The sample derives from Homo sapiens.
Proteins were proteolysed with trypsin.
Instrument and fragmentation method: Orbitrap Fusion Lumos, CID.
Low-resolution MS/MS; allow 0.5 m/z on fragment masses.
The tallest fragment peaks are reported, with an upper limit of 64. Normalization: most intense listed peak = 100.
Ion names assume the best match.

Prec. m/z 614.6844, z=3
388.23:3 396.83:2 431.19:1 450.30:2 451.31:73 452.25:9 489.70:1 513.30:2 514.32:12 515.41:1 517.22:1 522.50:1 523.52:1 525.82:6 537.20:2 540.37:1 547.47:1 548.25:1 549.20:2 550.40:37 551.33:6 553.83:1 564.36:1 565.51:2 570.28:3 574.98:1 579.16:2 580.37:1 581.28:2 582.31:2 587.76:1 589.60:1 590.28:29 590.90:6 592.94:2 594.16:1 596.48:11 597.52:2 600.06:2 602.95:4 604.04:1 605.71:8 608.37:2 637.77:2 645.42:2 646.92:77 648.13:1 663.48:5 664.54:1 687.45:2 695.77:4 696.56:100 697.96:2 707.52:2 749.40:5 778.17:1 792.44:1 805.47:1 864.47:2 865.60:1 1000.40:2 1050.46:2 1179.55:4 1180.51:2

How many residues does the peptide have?
Residue count: 11.

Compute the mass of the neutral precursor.
With 1.00728 as the proton mass, (m/z − 1.00728) × 3 = 1841.031 Da.

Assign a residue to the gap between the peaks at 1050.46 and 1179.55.
For a gap of 129.09, the match is glutamate (E), with residue mass 129.04.

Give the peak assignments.
451.31 (y1), 550.40 (y2), 663.48 (y3), 749.40 (b4), 1050.46 (b7), 525.82 (b7²⁺), 1179.55 (b8), 590.28 (b8²⁺), 646.92 (b9²⁺), 696.56 (b10²⁺), 581.28 (b8-H2O²⁺), 687.45 (b10-H2O²⁺), 608.37 (a3), 452.25 (y1 M+1), 551.33 (y2 M+1), 664.54 (y3 M+1), 1180.51 (b8 M+1)

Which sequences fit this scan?
1) (tmtpro)-ETTIDGEELVK(tmtpro) (99%)

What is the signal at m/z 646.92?
Identity of m/z 646.92: b9²⁺ - the first 9 residues (ETTIDGEEL), charge 2+.

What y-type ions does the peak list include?
y1, y2 and y3.

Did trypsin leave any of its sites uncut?
No missed sites.

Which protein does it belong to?
Kinesin-like protein KIF11 (KIF11, P52732), residues 247 to 257.